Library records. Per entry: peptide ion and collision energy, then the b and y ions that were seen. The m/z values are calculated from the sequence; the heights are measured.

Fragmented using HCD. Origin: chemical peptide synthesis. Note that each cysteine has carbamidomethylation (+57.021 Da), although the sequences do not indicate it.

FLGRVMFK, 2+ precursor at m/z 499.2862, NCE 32
(147.113 420) "y1"
(261.160 100) "b2"
(294.181 220) "y2"
(318.181 50) "b3"
(352.699 10) "b6++"
(369.210 20) "y6++"
(425.222 20) "y3"
(425.752 180) "y7++"
(474.282 80) "b4"
(573.351 90) "b5"
(680.391 20) "y5"
(704.391 599) "b6"
(737.413 999) "y6"
(851.460 779) "b7"

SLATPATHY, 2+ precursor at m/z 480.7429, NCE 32
(182.081 250) "y1"
(201.123 819) "b2"
(272.160 270) "b3"
(294.642 220) "y5++"
(319.140 669) "y2"
(345.166 20) "y6++"
(373.208 40) "b4"
(420.188 260) "y3"
(491.225 130) "y4"
(588.278 999) "y5"
(689.325 240) "y6"
(760.362 360) "y7"

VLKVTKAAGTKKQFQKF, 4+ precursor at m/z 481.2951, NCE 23
(418.572 143) "y11+++"
(527.975 285) "y14+++"
(570.674 999) "y15+++"
(586.365 143) "b16+++"
(608.368 285) "y16+++"
(627.354 143) "y11++"

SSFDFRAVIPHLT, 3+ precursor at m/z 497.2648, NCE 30
(120.066 455) "y1"
(175.071 867) "b2"
(233.150 191) "y2"
(370.208 147) "y3"
(467.261 881) "y4"
(527.314 705) "y9++"
(580.345 103) "y5"
(584.827 720) "y10++"
(658.362 999) "y11++"
(701.878 309) "y12++"
(910.442 88) "b8"
(1023.526 118) "b9"

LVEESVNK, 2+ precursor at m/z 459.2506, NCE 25
(213.160 290) "b2"
(261.156 50) "y2"
(342.202 20) "b3"
(360.224 10) "y3"
(402.709 30) "y7++"
(447.256 60) "y4"
(558.277 10) "b5"
(576.299 110) "y5"
(705.341 999) "y6"
(804.410 180) "y7"

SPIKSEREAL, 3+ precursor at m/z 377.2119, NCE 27
(132.102 250) "y1"
(185.092 139) "b2"
(203.139 28) "y2"
(416.730 527) "y7++"
(464.248 166) "b8++"
(473.272 749) "y8++"
(488.283 55) "y4"
(499.767 305) "b9++"
(513.303 55) "b5"
(521.798 999) "y9++"
(617.325 55) "y5"
(704.357 472) "y6"
(832.452 305) "y7"
(945.536 55) "y8"

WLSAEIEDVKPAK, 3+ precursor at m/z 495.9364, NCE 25
(147.113 30) "y1"
(271.687 50) "y5++"
(300.171 140) "b2"
(315.203 100) "y3"
(329.200 20) "y6++"
(387.203 10) "b3"
(393.721 20) "y7++"
(443.298 40) "y4"
(450.263 70) "y8++"
(514.785 80) "y9++"
(542.366 40) "y5"
(550.303 120) "y10++"
(587.282 20) "b5"
(593.819 999) "y11++"
(650.361 280) "y12++"
(657.393 90) "y6"
(786.436 130) "y7"
(899.520 60) "y8"
(1028.562 30) "y9"

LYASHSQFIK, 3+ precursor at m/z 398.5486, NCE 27
(147.113 490) "y1"
(260.197 150) "y2"
(277.155 100) "b2"
(286.645 10) "b5++"
(380.211 619) "y6++"
(407.265 100) "y3"
(423.727 699) "y7++"
(459.246 999) "y8++"
(535.324 70) "y4"
(540.777 899) "y9++"
(622.356 539) "y5"
(759.415 190) "y6"
(787.373 20) "b7"
(846.447 320) "y7"
(917.484 100) "y8"
(934.442 100) "b8"

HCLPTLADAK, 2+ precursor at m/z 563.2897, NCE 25
(147.113 210) "y1"
(218.150 909) "y2"
(298.097 999) "b2"
(333.177 130) "y3"
(361.686 50) "b6++"
(397.205 70) "b7++"
(404.214 90) "y4"
(411.181 440) "b3"
(454.718 40) "b8++"
(490.237 20) "b9++"
(494.760 70) "y9++"
(517.298 30) "y5"
(609.281 60) "b5"
(618.346 20) "y6"
(715.398 729) "y7"
(722.365 80) "b6"
(793.403 80) "b7"
(828.483 679) "y8"
(908.429 539) "b8"
(979.467 160) "b9"
(988.513 629) "y9"